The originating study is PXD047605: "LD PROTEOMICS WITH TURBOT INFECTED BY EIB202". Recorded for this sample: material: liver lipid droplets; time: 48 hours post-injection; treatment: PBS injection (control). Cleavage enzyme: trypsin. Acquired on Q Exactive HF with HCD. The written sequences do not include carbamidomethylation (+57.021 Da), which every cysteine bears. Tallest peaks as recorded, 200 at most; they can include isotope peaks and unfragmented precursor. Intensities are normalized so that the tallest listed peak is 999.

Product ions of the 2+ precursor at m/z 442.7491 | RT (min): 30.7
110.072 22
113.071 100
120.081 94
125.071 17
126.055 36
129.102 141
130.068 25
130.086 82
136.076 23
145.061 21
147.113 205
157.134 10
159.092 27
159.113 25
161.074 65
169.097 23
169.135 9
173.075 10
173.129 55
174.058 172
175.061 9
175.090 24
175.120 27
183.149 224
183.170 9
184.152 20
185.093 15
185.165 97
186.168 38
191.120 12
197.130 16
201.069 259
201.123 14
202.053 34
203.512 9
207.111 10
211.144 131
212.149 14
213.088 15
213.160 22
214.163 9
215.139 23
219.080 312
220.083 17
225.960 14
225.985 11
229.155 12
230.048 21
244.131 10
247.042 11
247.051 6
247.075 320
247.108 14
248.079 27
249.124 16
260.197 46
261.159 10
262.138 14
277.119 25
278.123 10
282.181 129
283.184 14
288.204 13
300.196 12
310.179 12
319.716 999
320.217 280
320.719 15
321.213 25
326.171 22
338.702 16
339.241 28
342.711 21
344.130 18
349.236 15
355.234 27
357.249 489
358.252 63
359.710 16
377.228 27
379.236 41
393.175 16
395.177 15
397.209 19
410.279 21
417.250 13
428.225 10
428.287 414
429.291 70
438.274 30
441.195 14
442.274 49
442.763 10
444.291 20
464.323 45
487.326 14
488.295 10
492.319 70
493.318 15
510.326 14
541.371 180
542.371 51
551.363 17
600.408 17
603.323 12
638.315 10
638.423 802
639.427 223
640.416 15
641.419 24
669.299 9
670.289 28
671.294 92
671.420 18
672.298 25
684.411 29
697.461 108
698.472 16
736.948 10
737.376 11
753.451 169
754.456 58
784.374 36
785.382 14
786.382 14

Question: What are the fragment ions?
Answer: 147.113 y1+ +K, 260.197 y2+ +L, 357.249 y3+ +P, 428.287 y4+ +A, 541.371 y5+ +I, 638.423 y6+ +P, 319.716 y6++, 753.451 y7+ +D, 377.228 y7++, 247.075 b2+ +MD, 344.130 b3+ +P, 129.102 y1-H2O+, 130.086 y1-NH3+, 339.241 y3-H2O+, 410.279 y4-H2O+, 219.080 a2+, 169.097 internal AP, 183.149 internal PI-CO, 185.093 internal DP-CO, 211.144 internal PI, 213.088 internal DP, 282.181 internal PIA, 326.171 internal DPI, 379.236 internal PIAP, 397.209 internal DPIA, 492.319 internal PIAPL, 184.152 internal PI-CO 13C, 212.149 internal PI 13C, 220.083 a2+ 13C, 248.079 b2+ 13C, 283.184 internal PIA 13C, 320.217 y6++ 13C, 320.719 y6++ 13C2, 358.252 y3+ 13C, 429.291 y4+ 13C, 493.318 internal PIAPL 13C, 542.371 y5+ 13C, 639.427 y6+ 13C, 754.456 y7+ 13C

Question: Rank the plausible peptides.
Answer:
  MDPIAPLK (99%)

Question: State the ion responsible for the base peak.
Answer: The peak at m/z 319.716 comes from y6++, that is, the last 6 residues (PIAPLK), charge 2+.

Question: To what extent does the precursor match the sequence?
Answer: Calculated m/z: 442.7491; error: -0.1 ppm.

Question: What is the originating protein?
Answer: Glycogen [starch] synthase (SMAX5B_007693, A0A2U9B260), residues 625 to 632; the same sequence is also encoded elsewhere (other genes: 2).

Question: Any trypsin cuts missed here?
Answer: It has none.